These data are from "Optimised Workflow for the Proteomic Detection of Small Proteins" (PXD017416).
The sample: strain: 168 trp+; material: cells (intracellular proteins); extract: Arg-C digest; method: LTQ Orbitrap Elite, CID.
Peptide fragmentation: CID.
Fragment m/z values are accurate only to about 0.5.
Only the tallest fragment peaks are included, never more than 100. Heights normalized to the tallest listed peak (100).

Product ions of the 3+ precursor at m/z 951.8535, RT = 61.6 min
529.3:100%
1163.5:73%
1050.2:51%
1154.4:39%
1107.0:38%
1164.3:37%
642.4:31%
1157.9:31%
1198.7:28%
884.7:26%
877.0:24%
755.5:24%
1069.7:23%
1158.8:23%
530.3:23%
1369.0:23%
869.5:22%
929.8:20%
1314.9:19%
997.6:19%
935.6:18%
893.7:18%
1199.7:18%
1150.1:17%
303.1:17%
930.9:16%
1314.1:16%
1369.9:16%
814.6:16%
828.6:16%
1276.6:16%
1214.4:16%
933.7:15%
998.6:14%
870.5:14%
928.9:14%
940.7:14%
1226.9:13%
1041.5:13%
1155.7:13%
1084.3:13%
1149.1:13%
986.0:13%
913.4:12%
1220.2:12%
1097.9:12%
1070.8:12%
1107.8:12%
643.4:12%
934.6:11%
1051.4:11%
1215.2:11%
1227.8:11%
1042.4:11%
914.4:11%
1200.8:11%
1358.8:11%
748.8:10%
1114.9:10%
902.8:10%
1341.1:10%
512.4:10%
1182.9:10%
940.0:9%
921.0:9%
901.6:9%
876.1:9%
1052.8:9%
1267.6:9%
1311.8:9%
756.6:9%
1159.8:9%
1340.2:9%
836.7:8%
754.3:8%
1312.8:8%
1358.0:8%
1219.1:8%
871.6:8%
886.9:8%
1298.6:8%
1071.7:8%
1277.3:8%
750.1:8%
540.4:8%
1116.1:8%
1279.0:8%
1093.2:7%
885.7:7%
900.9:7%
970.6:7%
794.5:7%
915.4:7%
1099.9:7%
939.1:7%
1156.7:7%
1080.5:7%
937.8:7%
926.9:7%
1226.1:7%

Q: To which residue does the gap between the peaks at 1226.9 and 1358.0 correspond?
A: A difference of 131.1 is observed; it matches methionine (M), residue mass 131.0.

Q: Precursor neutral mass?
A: The m/z less the proton mass (1.00728), all multiplied by 3, is 2852.539 Da.

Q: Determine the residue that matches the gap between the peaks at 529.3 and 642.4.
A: The gap is 113.1, which matches leucine or isoleucine (L/I), residue mass 113.1.

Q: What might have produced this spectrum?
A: LIAELSKELGTAMKGIEISNLLPEQR
ID confidence: firm
Competing matches: none found

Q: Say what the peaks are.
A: 303.1 is y2 | 529.3 is y4 | 642.4 is y5 | 869.5 is y7 | 1069.7 is y9 | 1198.7 is y10 | 1311.8 is y11 | 1369.0 is y12 | 814.6 is y14^2 | 900.9 is y16^2 | 986.0 is y18^2 | 1157.9 is y21^2 | 1214.4 is y22^2 | 1279.0 is y23^2 | 540.4 is b5 | 884.7 is b8 | 997.6 is b9 | 1226.9 is b12 | 1358.0 is b13 | 828.6 is b16^2 | 1107.0 is b21^2 | 1163.5 is b22^2 | 1276.6 is b24^2 | 1340.2 is b25^2 | 1154.4 is b22-H2O^2 | 512.4 is y4-NH3 or a5 | 755.5 is y6 or b7 | 1050.2 is y19^2 or b20^2 | 530.3 is y4 M+1 | 643.4 is y5 M+1 | 870.5 is y7 M+1 | 885.7 is b8 M+1 | 998.6 is b9 M+1 | 1070.8 is y9 M+1 | 1199.7 is y10 M+1 | 1227.8 is b12 M+1 | 1312.8 is y11 M+1 | 1369.9 is y12 M+1

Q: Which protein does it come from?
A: Pyridoxal 5'-phosphate synthase subunit PdxS (pdxS, P37527), residues 263 to 288.

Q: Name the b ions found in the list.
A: b5, b8, b9, b12, b13, b16, b21, b22, b24 and b25.